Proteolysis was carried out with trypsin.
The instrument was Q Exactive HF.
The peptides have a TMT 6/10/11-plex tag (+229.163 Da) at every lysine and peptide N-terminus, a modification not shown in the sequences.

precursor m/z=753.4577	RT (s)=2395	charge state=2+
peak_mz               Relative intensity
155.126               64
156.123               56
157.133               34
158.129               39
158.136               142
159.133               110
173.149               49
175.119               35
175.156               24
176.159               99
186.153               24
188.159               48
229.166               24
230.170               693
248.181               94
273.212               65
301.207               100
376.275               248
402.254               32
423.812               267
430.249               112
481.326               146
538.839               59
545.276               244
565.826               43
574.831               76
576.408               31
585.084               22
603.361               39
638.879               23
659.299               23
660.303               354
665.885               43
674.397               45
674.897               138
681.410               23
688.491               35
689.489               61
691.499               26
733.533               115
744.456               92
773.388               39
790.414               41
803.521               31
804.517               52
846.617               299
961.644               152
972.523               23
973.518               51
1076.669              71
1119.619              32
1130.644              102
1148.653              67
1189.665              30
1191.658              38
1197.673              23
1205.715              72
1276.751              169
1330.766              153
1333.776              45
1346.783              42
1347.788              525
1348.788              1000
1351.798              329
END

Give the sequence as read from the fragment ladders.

At charge 2+, a precursor m/z of 753.4577 gives a neutral mass of 1504.901 Da.

The y series is read from the C-terminus and starts from water plus a proton (19.018):
y1 376.275: +357.257 = K(+229.16)
y2 733.533: +357.258 = K(+229.16)
y3 846.617: +113.084 = L/I
y4 961.644: +115.027 = D
y5 1076.669: +115.025 = D
y6 1205.715: +129.046 = E
From the last y ion to the intact peptide (MH+): 300.19 = A with the terminal +229.16

Take a proton (1.007) as the start and read the b series from the N-terminus:
b1 301.207: +300.200 = A with the terminal +229.16
b2 430.249: +129.042 = E
b3 545.276: +115.027 = D
b4 660.303: +115.027 = D
b5 773.388: +113.085 = L/I
b6 1130.644: +357.256 = K(+229.16)
Beyond the last b ion, up to the whole peptide (MH+, less water): 357.25 = K(+229.16)

Record: peptide AEDDLKK, matched; mass 1504.907 Da, calculated. The ladders do not distinguish L from I.

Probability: 0.99
Peaks accounted for:
cleaved tag	230.170
b4	660.303
y3	846.617
y1	376.275
b3	545.276
y4	961.644
y4++	481.326
y2	733.533
b2	430.249
b6	1130.644
b1	301.207
precursor-H2O++	744.456
y6	1205.715
y5	1076.669
a1	273.212
y5++	538.839
b6++	565.826
y6++	603.361
b5	773.388
a2	402.254